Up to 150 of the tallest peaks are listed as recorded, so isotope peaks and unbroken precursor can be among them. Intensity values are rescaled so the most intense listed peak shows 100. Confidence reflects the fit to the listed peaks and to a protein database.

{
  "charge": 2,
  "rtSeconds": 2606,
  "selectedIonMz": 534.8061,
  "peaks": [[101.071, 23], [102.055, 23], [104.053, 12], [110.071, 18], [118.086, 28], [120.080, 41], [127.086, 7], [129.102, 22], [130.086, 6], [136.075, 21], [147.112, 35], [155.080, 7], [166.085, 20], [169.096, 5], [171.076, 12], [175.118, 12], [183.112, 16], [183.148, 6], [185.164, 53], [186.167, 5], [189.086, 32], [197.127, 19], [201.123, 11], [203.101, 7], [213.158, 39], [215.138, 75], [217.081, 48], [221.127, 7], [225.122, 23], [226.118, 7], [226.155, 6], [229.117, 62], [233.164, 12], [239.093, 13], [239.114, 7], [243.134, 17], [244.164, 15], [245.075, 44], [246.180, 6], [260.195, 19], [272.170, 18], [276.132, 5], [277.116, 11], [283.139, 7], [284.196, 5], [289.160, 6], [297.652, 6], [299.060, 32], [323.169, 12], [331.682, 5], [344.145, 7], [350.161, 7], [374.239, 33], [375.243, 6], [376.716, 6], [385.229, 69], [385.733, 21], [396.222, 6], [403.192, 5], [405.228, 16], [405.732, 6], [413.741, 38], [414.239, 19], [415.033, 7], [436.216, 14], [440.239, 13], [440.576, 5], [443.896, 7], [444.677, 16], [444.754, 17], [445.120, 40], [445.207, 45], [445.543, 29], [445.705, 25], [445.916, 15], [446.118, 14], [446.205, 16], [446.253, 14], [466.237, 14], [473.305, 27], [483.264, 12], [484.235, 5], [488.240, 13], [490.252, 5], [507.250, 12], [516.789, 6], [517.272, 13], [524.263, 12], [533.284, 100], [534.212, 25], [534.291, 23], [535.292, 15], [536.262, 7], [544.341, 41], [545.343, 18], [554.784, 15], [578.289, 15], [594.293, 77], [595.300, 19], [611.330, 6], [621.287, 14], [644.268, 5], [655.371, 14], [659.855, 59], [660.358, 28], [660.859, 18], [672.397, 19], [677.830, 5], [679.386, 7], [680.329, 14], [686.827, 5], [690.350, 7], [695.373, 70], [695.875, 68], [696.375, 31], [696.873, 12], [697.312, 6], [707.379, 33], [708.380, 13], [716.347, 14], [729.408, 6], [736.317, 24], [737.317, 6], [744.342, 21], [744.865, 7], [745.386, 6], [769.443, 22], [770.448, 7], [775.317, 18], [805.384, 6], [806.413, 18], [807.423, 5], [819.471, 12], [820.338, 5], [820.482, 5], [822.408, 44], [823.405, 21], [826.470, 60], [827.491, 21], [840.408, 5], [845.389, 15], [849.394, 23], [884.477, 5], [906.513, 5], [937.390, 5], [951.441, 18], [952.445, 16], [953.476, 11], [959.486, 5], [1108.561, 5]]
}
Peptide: ELGPQAVGAVK
How sure: 99%
Alternative assignments: n/a
Chemical formula: C47H81N13O15; Calculated monoisotopic mass: 1067.5975 Da; Bond coverage: 8 of 10; Protein match: Secretoglobin family 3A member 1 (SCGB3A1, Q96QR1); Position in protein: 81-91; Protein's organism: Homo sapiens; Observed mass: 1067.598 Da; Cleavage: one end was not made by the enzyme; Stretches of unproven order: E1-L2, G8-A9
Peak labels: a2 at 215.138; b7 at 695.373; y8^2 at 385.229; y9 at 826.470; y6 at 544.341; y9^2 at 413.741; y1 at 147.112; y4 at 374.239; b7 13C at 696.375; y5 at 473.305; Q immonium at 101.071; b2-18 at 225.122; a1 at 102.055; y1-18 at 129.102; y8 at 769.443; y8^2 13C at 385.733; y9^2 13C at 414.239; y7 at 672.397; b9-17 at 806.413; y6 13C at 545.343; b2 at 243.134; y9-17^2 at 405.228; b6-18 at 578.289; y7-17 at 655.371; b5-18 at 507.250; int. GPQ at 283.139; y8 13C at 770.448; y2 at 246.180; int. LGPQ at 396.222; y1-17 at 130.086; y9-17^2 13C at 405.732; y8-17^2 at 376.716; y4 13C at 375.243; b9-17 13C at 807.423

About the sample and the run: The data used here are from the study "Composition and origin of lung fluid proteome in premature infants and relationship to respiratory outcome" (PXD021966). Species of origin: Homo sapiens. Global proteomics of tracheal aspirate and plasma from intubated extremely premature infants with lung injury, to find the composition and origin of lung fluid proteins and candidate biomarkers of later respiratory outcome. This deposit contains tracheal aspirate and plasma runs from different infants. Sample details: material: tracheal aspirate; clinical group: intubated premature infant with lung injury. Proteolysis was carried out with trypsin. The fragmentation method was HCD, and the measurements were made on Q Exactive.